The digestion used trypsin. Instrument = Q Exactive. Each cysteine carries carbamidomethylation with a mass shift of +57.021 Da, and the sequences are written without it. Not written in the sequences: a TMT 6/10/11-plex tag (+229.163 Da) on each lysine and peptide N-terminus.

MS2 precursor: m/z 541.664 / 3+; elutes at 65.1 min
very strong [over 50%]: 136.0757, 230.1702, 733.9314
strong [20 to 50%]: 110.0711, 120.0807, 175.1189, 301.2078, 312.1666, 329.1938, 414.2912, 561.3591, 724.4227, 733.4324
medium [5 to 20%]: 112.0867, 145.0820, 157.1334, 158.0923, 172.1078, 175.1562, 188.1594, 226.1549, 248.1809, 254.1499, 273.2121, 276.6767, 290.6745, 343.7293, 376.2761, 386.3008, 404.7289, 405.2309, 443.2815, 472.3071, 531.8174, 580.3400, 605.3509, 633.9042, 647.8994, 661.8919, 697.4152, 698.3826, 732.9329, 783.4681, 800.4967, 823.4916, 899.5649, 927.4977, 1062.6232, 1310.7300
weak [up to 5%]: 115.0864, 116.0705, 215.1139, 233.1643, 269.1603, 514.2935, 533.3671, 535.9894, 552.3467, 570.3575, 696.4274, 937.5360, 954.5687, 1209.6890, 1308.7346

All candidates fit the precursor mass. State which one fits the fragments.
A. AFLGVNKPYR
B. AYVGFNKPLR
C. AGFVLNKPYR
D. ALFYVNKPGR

D = ALFYVNKPGR. Ion matches (b and y): 6 for A, 3 for B, 3 for C and 18 for D.

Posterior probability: 0.99
Interpreted peaks: imm R-NH3 (112.0867), imm F (120.0807), imm Y (136.0757), y1-NH3 (158.0923), y1 (175.1189), y2-NH3 (215.1139), intact tag (230.1702), a1 (273.2121), b1 (301.2078), y3-NH3 (312.1666), y3 (329.1938), y4^2+ (343.7293), a2 (386.3008), b2 (414.2912), internal NK (472.3071), y7^2+ (531.8174), a3 (533.3671), prec-NH3^3+ (535.9894), b3 (561.3591), y8^2+ (605.3509), b7^2+ (647.8994), y9^2+ (661.8919), b8^2+ (696.4274), b4 (724.4227), y5-NH3 (783.4681), y5 (800.4967), b5 (823.4916), y6 (899.5649), b6 (937.5360), y7 (1062.6232), y8 (1209.6890)